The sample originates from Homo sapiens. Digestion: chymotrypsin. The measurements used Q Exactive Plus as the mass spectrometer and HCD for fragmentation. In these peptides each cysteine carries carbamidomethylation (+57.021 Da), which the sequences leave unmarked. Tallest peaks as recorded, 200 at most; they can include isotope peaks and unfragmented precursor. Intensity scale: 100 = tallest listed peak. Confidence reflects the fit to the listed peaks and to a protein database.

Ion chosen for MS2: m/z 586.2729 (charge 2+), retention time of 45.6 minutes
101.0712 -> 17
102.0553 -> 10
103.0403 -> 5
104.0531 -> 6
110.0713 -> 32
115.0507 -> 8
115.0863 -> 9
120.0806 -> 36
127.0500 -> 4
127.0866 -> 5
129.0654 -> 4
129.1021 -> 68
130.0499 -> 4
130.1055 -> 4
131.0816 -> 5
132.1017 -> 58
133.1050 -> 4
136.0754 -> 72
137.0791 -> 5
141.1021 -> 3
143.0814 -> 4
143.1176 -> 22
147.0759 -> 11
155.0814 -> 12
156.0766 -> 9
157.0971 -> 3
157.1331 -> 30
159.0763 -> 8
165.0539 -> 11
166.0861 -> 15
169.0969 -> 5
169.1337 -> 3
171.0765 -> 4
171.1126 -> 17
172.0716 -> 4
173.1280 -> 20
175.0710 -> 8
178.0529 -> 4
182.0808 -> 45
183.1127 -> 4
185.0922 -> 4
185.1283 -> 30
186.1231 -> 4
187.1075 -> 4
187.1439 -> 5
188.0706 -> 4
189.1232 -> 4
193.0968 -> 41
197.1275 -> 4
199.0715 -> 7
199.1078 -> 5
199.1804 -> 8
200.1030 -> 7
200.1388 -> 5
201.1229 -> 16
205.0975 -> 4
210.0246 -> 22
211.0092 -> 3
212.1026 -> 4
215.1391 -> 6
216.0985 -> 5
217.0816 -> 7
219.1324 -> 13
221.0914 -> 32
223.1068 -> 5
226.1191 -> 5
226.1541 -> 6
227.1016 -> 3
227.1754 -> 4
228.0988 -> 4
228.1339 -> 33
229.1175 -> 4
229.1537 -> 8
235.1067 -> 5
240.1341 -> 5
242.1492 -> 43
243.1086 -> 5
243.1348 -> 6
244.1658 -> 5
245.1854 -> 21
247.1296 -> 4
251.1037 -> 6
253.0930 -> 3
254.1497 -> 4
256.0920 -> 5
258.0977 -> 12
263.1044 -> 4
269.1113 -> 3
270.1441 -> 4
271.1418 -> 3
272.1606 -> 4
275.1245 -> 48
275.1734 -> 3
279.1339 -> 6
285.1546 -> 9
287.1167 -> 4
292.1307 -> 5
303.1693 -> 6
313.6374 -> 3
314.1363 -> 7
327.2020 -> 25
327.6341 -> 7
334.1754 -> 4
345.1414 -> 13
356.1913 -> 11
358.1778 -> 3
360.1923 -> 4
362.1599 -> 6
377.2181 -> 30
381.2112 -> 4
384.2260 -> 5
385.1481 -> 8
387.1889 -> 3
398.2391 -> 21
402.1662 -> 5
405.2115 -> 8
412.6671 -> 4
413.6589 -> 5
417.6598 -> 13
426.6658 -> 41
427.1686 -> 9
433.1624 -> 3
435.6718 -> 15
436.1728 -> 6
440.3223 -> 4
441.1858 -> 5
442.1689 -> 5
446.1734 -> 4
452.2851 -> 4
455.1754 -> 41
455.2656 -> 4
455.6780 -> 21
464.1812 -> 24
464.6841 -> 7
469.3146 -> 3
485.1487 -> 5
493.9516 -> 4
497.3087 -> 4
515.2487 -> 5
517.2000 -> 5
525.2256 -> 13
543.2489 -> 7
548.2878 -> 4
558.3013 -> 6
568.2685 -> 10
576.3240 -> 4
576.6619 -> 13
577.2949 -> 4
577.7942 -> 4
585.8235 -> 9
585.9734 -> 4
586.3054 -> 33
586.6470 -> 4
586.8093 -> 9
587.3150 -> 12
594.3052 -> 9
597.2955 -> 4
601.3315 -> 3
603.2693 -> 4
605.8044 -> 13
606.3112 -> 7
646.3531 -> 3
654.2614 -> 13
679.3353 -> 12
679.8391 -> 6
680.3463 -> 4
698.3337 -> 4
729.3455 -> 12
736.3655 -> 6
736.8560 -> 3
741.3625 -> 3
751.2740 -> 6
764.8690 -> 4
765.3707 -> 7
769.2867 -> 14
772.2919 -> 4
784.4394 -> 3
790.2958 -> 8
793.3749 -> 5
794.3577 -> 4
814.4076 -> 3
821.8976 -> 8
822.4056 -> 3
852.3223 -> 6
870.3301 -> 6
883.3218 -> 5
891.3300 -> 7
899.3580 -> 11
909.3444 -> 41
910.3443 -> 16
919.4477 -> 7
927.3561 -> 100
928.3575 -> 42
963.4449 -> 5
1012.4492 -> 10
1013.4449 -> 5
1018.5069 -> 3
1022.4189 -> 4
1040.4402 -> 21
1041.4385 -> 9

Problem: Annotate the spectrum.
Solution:
y1	132.1017
y2	245.1854
b2	275.1245
b3	362.1599
b5	654.2614
b5^2+	327.6341
b6	769.2867
b6^2+	385.1481
b7	870.3301
b7^2+	435.6718
b8	927.3561
b8^2+	464.1812
b9	1040.4402
y2-H2O	227.1754
b6-H2O	751.2740
b7-H2O	852.3223
b7-H2O^2+	426.6658
b8-H2O	909.3444
b8-H2O^2+	455.1754
a2	247.1296
a8	899.3580
a9	1012.4492
internal-TGL-H2O	254.1497
internal-TGL	272.1606
internal-DTGL	387.1889
internal-HSYE	517.2000
immonium E	102.0553
immonium H	110.0713
immonium Y	136.0754
y1 M+1	133.1050
immonium Y M+1	137.0791
b7-H2O^2+ M+1	427.1686
b7^2+ M+1	436.1728
b8-H2O^2+ M+1	455.6780
b8^2+ M+1	464.6841
b8-H2O M+1	910.3443
b8 M+1	928.3575
a9 M+1	1013.4449
b9 M+1	1041.4385

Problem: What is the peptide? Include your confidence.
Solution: HHSYEDTGLL 0.99

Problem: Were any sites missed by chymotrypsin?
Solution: Missed sites: 2, after Y4 and L9.

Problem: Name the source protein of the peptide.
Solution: Mitochondrial-processing peptidase subunit alpha (PMPCA, Q10713), residues 381 to 390.

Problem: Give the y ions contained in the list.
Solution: y1 and y2.

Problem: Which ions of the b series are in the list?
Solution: b2, b3, b5, b6, b7, b8 and b9.